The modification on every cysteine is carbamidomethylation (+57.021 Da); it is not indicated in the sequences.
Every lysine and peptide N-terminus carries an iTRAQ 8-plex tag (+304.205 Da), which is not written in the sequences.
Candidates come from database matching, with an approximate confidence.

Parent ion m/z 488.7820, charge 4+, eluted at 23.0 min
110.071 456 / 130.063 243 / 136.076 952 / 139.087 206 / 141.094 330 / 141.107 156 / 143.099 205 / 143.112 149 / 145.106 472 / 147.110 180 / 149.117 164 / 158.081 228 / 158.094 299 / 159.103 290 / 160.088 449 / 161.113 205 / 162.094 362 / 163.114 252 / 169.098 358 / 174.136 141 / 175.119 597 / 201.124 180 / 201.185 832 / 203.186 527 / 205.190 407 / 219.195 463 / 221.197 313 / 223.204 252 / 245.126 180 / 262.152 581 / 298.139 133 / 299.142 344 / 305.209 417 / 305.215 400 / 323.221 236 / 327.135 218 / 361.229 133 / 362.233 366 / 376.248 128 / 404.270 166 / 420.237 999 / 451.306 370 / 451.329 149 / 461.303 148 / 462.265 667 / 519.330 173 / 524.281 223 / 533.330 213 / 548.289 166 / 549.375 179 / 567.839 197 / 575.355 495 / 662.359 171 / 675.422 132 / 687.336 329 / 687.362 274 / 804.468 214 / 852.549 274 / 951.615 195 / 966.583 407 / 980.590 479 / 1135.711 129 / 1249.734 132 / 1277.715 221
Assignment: KDNVSIYYVSR [0.98]
Mods: only the fixed ones
Chemical formula: C74[13C]14H142N22[15N]2O25
Precursor error: +0.0 ppm
Explained intensity: 23%
Source protein: long-chain-fatty-acid--CoA ligase (SLC27A2, A0ABI7Y324)
Residues: 174-184
Fragment assignments:
| m/z | ion |
|---|---|
| 136.076 | immonium Y |
| 158.094 | y1-NH3 |
| 175.119 | y1 |
| 245.126 | y2-NH3 |
| 262.152 | y2 |
| 305.215 | whole tag |
| 524.281 | y4 |
| 533.330 | b4 2+ |
| 567.839 | b5-H2O 2+ |
| 687.336 | y5 |
| 852.549 | b2 |
| 966.583 | b3 |

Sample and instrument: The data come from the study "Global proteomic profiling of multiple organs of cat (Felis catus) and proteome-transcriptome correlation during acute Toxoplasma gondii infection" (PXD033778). Organism of origin: Felis catus. Experimental condition: time: 7 days post-infection. The sample was digested using trypsin. The mass spectrometer used for acquisition was TripleTOF 5600.